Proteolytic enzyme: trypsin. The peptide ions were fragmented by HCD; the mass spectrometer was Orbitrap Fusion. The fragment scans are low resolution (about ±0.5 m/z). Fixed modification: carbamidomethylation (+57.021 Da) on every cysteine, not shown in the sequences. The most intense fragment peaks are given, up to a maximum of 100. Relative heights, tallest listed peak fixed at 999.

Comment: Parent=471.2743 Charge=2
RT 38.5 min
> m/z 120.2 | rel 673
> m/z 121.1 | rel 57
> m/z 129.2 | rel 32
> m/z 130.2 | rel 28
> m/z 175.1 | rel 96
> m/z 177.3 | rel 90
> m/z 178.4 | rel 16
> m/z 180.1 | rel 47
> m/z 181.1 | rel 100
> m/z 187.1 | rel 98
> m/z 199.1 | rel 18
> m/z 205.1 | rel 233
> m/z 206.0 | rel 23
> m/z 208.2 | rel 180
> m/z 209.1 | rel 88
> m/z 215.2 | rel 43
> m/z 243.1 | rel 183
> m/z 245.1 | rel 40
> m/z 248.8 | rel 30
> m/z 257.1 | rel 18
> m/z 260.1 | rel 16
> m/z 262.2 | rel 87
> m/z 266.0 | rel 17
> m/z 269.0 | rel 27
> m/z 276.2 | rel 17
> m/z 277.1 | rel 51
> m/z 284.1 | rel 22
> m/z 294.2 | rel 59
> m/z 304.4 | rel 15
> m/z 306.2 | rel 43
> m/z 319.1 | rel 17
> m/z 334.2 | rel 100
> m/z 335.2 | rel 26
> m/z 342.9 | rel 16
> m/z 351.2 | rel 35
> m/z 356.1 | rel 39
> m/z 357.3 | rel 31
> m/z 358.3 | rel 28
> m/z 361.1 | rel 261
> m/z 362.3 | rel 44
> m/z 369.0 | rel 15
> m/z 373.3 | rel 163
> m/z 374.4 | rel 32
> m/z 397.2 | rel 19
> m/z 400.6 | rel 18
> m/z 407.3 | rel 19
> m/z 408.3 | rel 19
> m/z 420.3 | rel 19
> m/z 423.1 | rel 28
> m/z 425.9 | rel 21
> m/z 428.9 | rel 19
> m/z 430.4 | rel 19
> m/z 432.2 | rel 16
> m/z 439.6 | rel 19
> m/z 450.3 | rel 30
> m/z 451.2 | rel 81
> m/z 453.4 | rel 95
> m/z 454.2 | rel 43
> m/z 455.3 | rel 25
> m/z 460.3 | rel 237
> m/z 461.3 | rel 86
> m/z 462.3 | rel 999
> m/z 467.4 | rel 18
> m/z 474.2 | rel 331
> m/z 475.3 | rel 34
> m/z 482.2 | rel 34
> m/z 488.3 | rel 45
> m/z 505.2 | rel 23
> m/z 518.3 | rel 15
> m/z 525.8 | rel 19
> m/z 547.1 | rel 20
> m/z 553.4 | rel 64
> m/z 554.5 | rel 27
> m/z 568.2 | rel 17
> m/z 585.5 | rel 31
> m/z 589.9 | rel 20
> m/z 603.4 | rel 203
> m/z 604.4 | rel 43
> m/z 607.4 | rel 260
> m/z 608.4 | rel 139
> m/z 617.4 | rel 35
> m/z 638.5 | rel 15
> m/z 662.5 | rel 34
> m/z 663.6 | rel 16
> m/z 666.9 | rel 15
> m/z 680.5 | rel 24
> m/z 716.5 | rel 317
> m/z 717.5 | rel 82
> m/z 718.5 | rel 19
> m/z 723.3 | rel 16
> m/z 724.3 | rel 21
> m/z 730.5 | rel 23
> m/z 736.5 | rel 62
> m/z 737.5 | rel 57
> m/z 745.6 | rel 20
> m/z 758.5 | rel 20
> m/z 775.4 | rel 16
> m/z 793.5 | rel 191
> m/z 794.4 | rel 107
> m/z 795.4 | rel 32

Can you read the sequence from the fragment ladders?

Precursor neutral mass is 940.534 Da (m/z 471.2743, charge state 2+).

y-ion ladder, read starting at the C-terminus, from H2O plus a proton (19.018):
y1 175.1: +156.1 = R
y2 262.2: +87.1 = S
y3 361.1: +98.9 = V
y4 474.2: +113.1 = L/I
y5 603.4: +129.2 = E
y6 716.5: +113.1 = L/I
From the last y ion to the intact peptide (MH+): 225.0 = maybe K/Q + P; order not shown

So far the sequence reads [225.0 Da]LELVSR, with masses in place of the unread parts. L = Leu or Ile.

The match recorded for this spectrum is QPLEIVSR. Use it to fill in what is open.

QP weighs 225.111, for the gap of 225.0.
Total: 940.534 Da calculated, 940.534 Da from the precursor.

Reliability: 99%
Assigned peaks:
| m/z | ion |
|---|---|
| 175.1 | y1 |
| 262.2 | y2 |
| 361.1 | y3 |
| 474.2 | y4 |
| 603.4 | y5 |
| 716.5 | y6 |
| 680.5 | b6 |
| 245.1 | y2-NH3 |
| 208.2 | b2-H2O |
| 450.3 | b4-H2O |
| 451.2 | b4-NH3 |
| 662.5 | b6-H2O |
| 462.3 | prec-H2O²⁺ |
| 362.3 | y3+i |
| 475.3 | y4+i |
| 604.4 | y5+i |
| 663.6 | b6-H2O+i |
| 717.5 | y6+i |